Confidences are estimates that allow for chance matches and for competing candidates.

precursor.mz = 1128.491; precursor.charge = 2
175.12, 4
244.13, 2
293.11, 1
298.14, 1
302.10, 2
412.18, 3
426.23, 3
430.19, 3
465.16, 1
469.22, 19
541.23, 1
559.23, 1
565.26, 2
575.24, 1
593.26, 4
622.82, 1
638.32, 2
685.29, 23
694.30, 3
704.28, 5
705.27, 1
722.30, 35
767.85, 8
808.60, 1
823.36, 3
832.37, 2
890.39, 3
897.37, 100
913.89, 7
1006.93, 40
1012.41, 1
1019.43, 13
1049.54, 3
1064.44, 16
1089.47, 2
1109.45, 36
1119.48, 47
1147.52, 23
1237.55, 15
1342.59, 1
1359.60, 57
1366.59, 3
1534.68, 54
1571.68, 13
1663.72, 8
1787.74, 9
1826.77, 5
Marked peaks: y1 = 175.12 | y3 = 469.22 | y5 = 685.29 | y7 = 897.37 | y8 = 1012.41 | y9 = 1109.45 | y10 = 1237.55 | y11 = 1366.59 | y13 = 1534.68 | y13 2+ = 767.85 | y14 = 1663.72 | y14 2+ = 832.37 | y15 = 1826.77 | y15 2+ = 913.89 | y17 2+ = 1006.93 | y18 2+ = 1064.44 | b2 = 244.13 | b4 = 430.19 | b5 = 593.26 | b6 = 722.30 | b8 = 890.39 | b9 = 1019.43 | b10 = 1147.52 | b12 = 1359.60 | b14 = 1571.68 | b16 = 1787.74 | y14-H2O 2+ = 823.36 | b4-H2O = 412.18 | b5-H2O = 575.24 | b6-H2O = 704.28 | b6-NH3 = 705.27 | b10-H2O 2+ = 565.26 | b12-NH3 = 1342.59 | a6 = 694.30 | p-H2O 2+ = 1119.48 | int. EY = 293.11 | int. EPA = 298.14 | int. DGE = 302.10 | int. PAEK = 426.23 | int. DGEY = 465.16
Match: KDGEYEPAEKPDPDTDYMR (very strong)
Modifications: none; Elemental formula: C96H142N24O37S; Theoretical neutral mass: 2254.9688 Da; Intensity explained: 98%; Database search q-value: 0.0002; Precursor neutral mass: 2254.967 Da; Order not fixed by the main ion series: G3-E4, P7-A8, P13-D14, T15-D16, Y17-M18

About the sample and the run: The sample was obtained from Arabidopsis thaliana. Sample details: material: cell suspension culture; extract: GSrhino affinity purification, on-bead digest. Peptides were produced with trypsin as the protease. Acquired on Q Exactive.